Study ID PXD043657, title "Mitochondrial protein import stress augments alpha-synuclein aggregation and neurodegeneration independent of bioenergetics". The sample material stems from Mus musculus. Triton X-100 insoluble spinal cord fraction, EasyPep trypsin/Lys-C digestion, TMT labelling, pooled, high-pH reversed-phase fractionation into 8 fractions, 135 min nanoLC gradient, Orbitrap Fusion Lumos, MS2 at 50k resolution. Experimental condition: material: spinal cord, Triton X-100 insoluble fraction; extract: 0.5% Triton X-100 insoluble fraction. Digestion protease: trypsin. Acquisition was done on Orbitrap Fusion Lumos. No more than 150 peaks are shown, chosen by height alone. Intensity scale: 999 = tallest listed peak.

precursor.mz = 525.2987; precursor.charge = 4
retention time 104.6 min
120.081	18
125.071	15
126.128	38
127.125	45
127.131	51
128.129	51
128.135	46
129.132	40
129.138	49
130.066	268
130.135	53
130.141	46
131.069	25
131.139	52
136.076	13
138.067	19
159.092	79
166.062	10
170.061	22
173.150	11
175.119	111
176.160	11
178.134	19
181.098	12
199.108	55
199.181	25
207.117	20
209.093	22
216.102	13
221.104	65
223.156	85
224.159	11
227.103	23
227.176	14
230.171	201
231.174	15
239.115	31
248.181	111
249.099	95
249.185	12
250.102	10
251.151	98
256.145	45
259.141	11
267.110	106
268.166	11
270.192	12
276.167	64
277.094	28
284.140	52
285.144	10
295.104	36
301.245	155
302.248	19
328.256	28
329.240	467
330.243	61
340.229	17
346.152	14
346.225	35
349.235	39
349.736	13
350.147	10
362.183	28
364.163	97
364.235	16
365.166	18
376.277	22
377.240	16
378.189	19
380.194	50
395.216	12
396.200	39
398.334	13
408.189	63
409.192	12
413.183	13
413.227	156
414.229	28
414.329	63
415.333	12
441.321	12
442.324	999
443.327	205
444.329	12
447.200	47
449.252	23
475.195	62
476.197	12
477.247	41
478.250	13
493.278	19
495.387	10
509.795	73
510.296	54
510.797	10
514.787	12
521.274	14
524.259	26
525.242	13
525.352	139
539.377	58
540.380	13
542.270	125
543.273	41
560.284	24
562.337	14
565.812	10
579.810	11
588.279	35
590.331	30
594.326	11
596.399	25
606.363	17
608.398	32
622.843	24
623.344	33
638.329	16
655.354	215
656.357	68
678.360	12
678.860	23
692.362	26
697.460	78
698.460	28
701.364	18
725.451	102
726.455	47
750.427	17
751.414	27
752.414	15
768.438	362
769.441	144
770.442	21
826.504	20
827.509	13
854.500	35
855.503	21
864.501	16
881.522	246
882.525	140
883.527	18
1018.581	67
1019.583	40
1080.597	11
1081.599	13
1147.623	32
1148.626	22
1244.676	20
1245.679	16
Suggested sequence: (tmt)-VLPWEPEHLLLEHTR
How sure: very high
PTMs: a TMT 6/10/11-plex tag on the N-terminus; Calculated monoisotopic mass: 2097.1574 Da; Mass error: +3.9 ppm; Bond coverage: 14 of 14; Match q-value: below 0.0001; From protein: Mitoguardin 1 (Miga1, Q4QQM5); Residues: 72-86; Taxon: Mus musculus; Neutral mass: 2097.166 Da; Residues the ladder does not order: none
Peak assignments:
- 126.128: reporter ion
- 127.125: reporter ion
- 127.131: reporter ion
- 128.129: reporter ion
- 128.135: reporter ion
- 129.132: reporter ion
- 129.138: reporter ion
- 130.135: reporter ion
- 130.141: reporter ion
- 131.139: reporter ion
- 159.092: imm W
- 175.119: y1
- 199.108: EP-CO internal
- 199.181: LL-CO internal
- 207.117: y3 2+
- 209.093: EP-H2O internal
- 221.104: HT-H2O internal
- 223.156: HL-CO internal
- 224.159: HL-CO internal isotope
- 227.103: EP internal
- 227.176: LL internal
- 230.171: cleaved tag
- 231.174: cleaved tag isotope
- 239.115: HT internal
- 249.099: EH-H2O internal
- 250.102: EH-H2O internal isotope
- 251.151: HL internal
- 256.145: PW-CO internal
- 259.141: y2-NH3
- 267.110: EH internal
- 276.167: y2
- 284.140: PW internal
- 285.144: PW internal isotope
- 301.245: a1
- 302.248: a1 isotope
- 329.240: b1
- 330.243: b1 isotope
- 346.152: PEH-H2O internal
- 362.183: EHL-H2O internal
- 364.163: PEH internal
- 364.235: HLL internal
- 365.166: PEH internal isotope
- 380.194: EHL internal
- 395.216: y3-H2O
- 396.200: y3-NH3
- 413.183: PWE internal
- 413.227: y3
- 414.229: y3 isotope
- 414.329: a2
- 415.333: a2 isotope
- 442.324: b2
- 443.327: b2 isotope
- 444.329: b2 2nd isotope
- 477.247: PEHL internal
- 478.250: PEHL internal isotope
- 493.278: EHLL internal
- 509.795: y8 2+
- 510.296: y8 2+ isotope
- 510.797: y8 2+ 2nd isotope
- 524.259: y4-H2O
- 539.377: b3
- 540.380: b3 isotope
- 542.270: y4
- 543.273: y4 isotope
- 590.331: PEHLL internal
- 622.843: y10 2+
- 623.344: y10 2+ isotope
- 638.329: y5-NH3
- 655.354: y5
- 656.357: y5 isotope
- 678.360: y11-H2O 2+
- 697.460: a4
- 698.460: a4 isotope
- 725.451: b4
- 726.455: b4 isotope
- 750.427: y6-H2O
- 751.414: y6-NH3
- 752.414: y6-NH3 isotope
- 768.438: y6
- 769.441: y6 isotope
- 770.442: y6 2nd isotope
- 826.504: a5
- 827.509: a5 isotope
- 854.500: b5
- 855.503: b5 isotope
- 864.501: y7-NH3
- 881.522: y7
- 882.525: y7 isotope
- 883.527: y7 2nd isotope
- 1018.581: y8
- 1019.583: y8 isotope
- 1080.597: b7
- 1081.599: b7 isotope
- 1147.623: y9
- 1148.626: y9 isotope
- 1244.676: y10
- 1245.679: y10 isotope